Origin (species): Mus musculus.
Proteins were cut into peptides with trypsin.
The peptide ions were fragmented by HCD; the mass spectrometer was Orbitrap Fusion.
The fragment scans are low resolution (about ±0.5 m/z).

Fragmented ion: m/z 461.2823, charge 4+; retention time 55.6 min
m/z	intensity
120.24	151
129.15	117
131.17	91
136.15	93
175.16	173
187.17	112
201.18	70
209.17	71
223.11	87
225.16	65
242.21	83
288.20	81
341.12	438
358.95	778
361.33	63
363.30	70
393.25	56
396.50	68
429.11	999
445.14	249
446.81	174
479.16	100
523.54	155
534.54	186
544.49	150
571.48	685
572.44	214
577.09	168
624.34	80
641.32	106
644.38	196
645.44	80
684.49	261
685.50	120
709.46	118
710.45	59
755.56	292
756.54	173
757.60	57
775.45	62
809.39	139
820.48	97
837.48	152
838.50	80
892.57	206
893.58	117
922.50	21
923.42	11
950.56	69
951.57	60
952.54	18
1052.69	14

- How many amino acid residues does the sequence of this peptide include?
  Length: 16 residues.

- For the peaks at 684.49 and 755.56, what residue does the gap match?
  The residue mass of alanine (A) is 71.04, which matches the gap of 71.07.

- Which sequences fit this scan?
  #1 LQEIRNPVHAIGLLIR (confident)

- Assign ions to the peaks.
  175.16 -> y1; 201.18 -> y3++; 225.16 -> b2-NH3; 242.21 -> b2; 288.20 -> y2; 446.81 -> y8++; 534.54 -> y14+++; 544.49 -> b9++; 571.48 -> y5; 572.44 -> y5 isotope; 577.09 -> y15+++; 684.49 -> y6; 685.50 -> y6 isotope; 755.56 -> y7; 756.54 -> y7 isotope; 892.57 -> y8; 893.58 -> y8 isotope; 950.56 -> b8

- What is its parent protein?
  Nuclear pore complex protein Nup160 (Nup160, Q9Z0W3), residues 628 to 643.